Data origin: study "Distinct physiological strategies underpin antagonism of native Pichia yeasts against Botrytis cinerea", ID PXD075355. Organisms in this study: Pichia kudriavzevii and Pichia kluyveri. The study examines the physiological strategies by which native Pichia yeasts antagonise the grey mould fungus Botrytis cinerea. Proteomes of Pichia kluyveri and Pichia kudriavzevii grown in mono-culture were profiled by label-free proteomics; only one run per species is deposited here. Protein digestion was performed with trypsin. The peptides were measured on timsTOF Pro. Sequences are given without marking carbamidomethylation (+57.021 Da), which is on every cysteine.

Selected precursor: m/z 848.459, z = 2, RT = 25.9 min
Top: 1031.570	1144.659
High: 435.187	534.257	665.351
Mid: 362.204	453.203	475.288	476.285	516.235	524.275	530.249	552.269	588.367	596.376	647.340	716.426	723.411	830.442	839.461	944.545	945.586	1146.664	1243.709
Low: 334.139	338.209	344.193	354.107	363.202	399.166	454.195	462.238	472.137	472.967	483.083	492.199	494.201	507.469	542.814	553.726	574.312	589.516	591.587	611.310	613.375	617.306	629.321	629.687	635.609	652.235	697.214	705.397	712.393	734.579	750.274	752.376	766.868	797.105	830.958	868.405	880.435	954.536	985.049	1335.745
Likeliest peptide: SYTTVLSDLQLIQSK
Match probability: 99%
PTMs: none
Formula: C75H126N18O26
Cleavages seen: 9 of 14
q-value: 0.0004
Observed mass: 1694.903 Da
Order not shown by the fragments: S1-Y2, D8-L9, Q13-K15
Peaks accounted for: {"b3-H2O": 334.139, "y3-H2O": 344.193, "y3": 362.204, "b4-H2O": 435.187, "b4": 453.203, "y4": 475.288, "a5": 524.275, "b5-H2O": 534.257, "b5": 552.269, "y5": 588.367, "b6-H2O": 647.340, "b6": 665.351, "y6": 716.426, "y13++": 723.411, "b7": 752.376, "p-H2O++": 839.461, "y8": 944.545, "y9": 1031.570, "y10": 1144.659, "y11": 1243.709}